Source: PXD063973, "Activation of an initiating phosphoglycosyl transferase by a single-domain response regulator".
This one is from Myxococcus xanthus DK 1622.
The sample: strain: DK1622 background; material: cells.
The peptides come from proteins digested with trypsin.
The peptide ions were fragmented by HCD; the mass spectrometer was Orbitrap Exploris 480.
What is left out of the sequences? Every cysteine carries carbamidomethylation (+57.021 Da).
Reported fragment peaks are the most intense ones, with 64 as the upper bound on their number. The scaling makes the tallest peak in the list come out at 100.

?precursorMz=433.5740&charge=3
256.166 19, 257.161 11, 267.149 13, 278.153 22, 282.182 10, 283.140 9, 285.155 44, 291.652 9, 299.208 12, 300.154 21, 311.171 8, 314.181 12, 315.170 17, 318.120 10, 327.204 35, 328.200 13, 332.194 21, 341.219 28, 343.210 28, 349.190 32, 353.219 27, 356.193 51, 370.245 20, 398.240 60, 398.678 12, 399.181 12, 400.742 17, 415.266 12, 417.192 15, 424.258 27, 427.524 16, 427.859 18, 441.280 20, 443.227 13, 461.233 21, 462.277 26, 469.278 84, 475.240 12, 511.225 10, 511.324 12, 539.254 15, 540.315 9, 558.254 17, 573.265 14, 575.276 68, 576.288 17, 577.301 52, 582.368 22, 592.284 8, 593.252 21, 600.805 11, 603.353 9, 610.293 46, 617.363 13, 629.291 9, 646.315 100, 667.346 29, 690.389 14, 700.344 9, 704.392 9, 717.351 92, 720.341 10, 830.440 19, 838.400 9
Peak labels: 332.194: y3 +QGK | 461.233: y4 +E | 575.276: y5 +N | 646.315: y6 +A | 717.351: y7 +A | 830.440: y8 +L | 256.166: b3 +LAA | 327.204: b4 +A | 398.240: b5 +A | 469.278: b6 +A | 582.368: b7 +L | 314.181: y3-H2O | 315.170: y3-NH3 | 443.227: y4-H2O | 558.254: y5-NH3 | 629.291: y6-NH3 | 299.208: a4 | 370.245: a5 | 441.280: a6 | 285.155: internal-AAAA
Proposed peptide: LAAAAALAANEQGK
Assignment confidence: 0.99
Mods: none | Monoisotopic mass: 1297.6990 Da | Precursor mass error: +0.9 ppm | Intensity explained: 48% | Protein: DSBA-like thioredoxin domain protein (MXAN_3206, Q1D7G6) | Residues: 438-451 | Taxon: Myxococcus xanthus | Order not shown by the fragments: L1-A3, Q12-K14
Apparently also in the isolation window: VSHSQALDIAMK, charge 3, m/z 433.90; its peaks: 278.153: y2 | 349.190: y3 | 462.277: y4 | 539.254: b5 | 577.301: y5 | 610.293: b6 | 690.389: y6